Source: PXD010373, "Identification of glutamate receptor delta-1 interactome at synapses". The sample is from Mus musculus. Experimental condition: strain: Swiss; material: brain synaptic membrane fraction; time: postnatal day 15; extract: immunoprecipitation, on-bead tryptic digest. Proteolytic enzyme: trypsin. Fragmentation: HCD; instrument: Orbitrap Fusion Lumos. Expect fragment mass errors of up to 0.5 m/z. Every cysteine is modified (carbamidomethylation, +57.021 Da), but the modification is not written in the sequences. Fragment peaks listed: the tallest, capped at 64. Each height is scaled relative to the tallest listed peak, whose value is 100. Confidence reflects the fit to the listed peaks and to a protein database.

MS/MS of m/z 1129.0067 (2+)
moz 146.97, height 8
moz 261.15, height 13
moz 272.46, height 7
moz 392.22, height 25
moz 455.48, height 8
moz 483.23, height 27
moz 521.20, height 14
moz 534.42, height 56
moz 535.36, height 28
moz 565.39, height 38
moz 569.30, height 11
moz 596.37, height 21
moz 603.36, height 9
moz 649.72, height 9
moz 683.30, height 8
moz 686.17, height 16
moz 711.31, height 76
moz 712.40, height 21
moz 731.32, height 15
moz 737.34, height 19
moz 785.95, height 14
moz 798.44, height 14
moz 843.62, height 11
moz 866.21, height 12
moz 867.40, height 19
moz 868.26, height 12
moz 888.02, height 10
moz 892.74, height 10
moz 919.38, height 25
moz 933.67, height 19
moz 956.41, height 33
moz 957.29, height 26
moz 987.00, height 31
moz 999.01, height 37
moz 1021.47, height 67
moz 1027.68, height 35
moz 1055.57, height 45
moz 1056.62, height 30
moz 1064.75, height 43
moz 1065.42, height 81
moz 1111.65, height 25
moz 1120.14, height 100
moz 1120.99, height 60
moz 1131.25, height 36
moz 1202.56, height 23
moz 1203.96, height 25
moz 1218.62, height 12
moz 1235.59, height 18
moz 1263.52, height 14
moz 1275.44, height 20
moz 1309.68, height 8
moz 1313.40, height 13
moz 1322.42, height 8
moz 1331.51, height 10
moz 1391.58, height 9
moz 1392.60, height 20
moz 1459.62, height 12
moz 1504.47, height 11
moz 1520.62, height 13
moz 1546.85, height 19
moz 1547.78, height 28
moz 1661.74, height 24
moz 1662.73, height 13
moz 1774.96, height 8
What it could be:
1. SEEHIDSKEHAKESEEMGGK [near certain]
PTMs: none; Elemental formula: C91H145N27O38S; Theoretical neutral mass: 2255.9965 Da; Precursor mass error: +1.1 ppm; Explained intensity: 56%; Bonds covered: 16 of 19; Protein: Microtubule-associated protein 2 (Map2, P20357); Residues: 969-988; Residues the ladder does not order: S1-E2, S14-E15, G19-K20
Assigned peaks:
moz 146.97, height 8, ion unknown
moz 261.15, height 13, ion y3+
moz 272.46, height 7, ion unknown
moz 392.22, height 25, ion y4+
moz 455.48, height 8, ion unknown
moz 483.23, height 27, ion b4+
moz 521.20, height 14, ion y5+
moz 534.42, height 56, ion unknown
moz 535.36, height 28, ion unknown
moz 565.39, height 38, ion unknown
moz 569.30, height 11, ion unknown
moz 596.37, height 21, ion b5+
moz 603.36, height 9, ion unknown
moz 649.72, height 9, ion unknown
moz 683.30, height 8, ion a6+
moz 686.17, height 16, ion unknown
moz 711.31, height 76, ion b6+
moz 712.40, height 21, ion b6+ isotope
moz 731.32, height 15, ion unknown
moz 737.34, height 19, ion y7+
moz 785.95, height 14, ion unknown
moz 798.44, height 14, ion b7+
moz 843.62, height 11, ion unknown
moz 866.21, height 12, ion unknown
moz 867.40, height 19, ion unknown
moz 868.26, height 12, ion unknown
moz 888.02, height 10, ion y16++
moz 892.74, height 10, ion unknown
moz 919.38, height 25, ion unknown
moz 933.67, height 19, ion b16++
moz 956.41, height 33, ion y17++
moz 957.29, height 26, ion unknown
moz 987.00, height 31, ion unknown
moz 999.01, height 37, ion b17++
moz 1021.47, height 67, ion y18++
moz 1027.68, height 35, ion b18++
moz 1055.57, height 45, ion b9+
moz 1056.62, height 30, ion b9+ isotope
moz 1064.75, height 43, ion unknown
moz 1065.42, height 81, ion y10+
moz 1111.65, height 25, ion unknown
moz 1120.14, height 100, ion parent-H2O++
moz 1120.99, height 60, ion unknown
moz 1131.25, height 36, ion unknown
moz 1202.56, height 23, ion y11+
moz 1203.96, height 25, ion unknown
moz 1218.62, height 12, ion unknown
moz 1235.59, height 18, ion a11+
moz 1263.52, height 14, ion b11+
moz 1275.44, height 20, ion unknown
moz 1309.68, height 8, ion unknown
moz 1313.40, height 13, ion unknown
moz 1322.42, height 8, ion unknown
moz 1331.51, height 10, ion y12+
moz 1391.58, height 9, ion b12+
moz 1392.60, height 20, ion unknown
moz 1459.62, height 12, ion y13+
moz 1504.47, height 11, ion unknown
moz 1520.62, height 13, ion b13+
moz 1546.85, height 19, ion y14+
moz 1547.78, height 28, ion unknown
moz 1661.74, height 24, ion y15+
moz 1662.73, height 13, ion y15+ isotope
moz 1774.96, height 8, ion y16+